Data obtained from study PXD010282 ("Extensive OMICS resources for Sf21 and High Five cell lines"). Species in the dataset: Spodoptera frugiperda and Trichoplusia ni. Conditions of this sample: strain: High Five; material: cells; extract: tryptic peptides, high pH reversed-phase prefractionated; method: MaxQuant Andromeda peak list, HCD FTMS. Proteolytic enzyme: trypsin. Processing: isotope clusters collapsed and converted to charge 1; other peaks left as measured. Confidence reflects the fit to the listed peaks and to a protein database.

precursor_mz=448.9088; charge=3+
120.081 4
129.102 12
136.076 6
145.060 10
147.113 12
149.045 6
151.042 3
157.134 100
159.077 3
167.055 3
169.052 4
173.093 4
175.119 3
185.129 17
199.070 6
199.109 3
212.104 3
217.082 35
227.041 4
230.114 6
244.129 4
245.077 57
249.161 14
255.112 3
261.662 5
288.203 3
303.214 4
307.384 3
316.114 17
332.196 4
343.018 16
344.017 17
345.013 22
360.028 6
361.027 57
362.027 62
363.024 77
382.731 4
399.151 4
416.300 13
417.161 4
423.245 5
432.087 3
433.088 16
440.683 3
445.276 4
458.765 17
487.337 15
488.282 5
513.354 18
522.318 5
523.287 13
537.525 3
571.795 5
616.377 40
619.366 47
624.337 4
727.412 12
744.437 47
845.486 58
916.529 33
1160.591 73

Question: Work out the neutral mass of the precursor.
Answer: By the relation M = (m/z − 1.00728) × 3, M is 1343.705 Da.

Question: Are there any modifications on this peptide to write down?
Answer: Modifications to report: none.

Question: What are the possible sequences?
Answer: AIDEATQEALRK, high

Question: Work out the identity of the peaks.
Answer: 129.102: y1-H2O, 147.113: y1, 157.134: a2, 173.093: int. AT, 185.129: b2, 212.104: int. TQ-H2O, 217.082: int. DE-CO, 230.114: int. TQ, 245.077: int. DE, 303.214: y2, 316.114: int. DEA, 416.300: y3, 417.161: int. DEAT, 423.245: y7²⁺, 458.765: y8²⁺, 487.337: y4, 523.287: y9²⁺, 571.795: y10-H2O²⁺, 616.377: y5, 727.412: y6-NH3, 744.437: y6, 845.486: y7, 916.529: y8, 1160.591: y10

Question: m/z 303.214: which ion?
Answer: Peak m/z 303.214 -> y2: the last 2 residues (RK), charge 1+.

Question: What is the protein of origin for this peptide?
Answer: Glycerol-3-phosphate acyltransferase 1, mitochondrial-like isoform X1 (LOC113494729, A0A7E5VKW4, Trichoplusia ni), residues 187 to 198; number of other genes with the same peptide: 1.

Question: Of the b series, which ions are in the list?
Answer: b2.

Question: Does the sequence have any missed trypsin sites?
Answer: 1, on the C-terminal side of R11.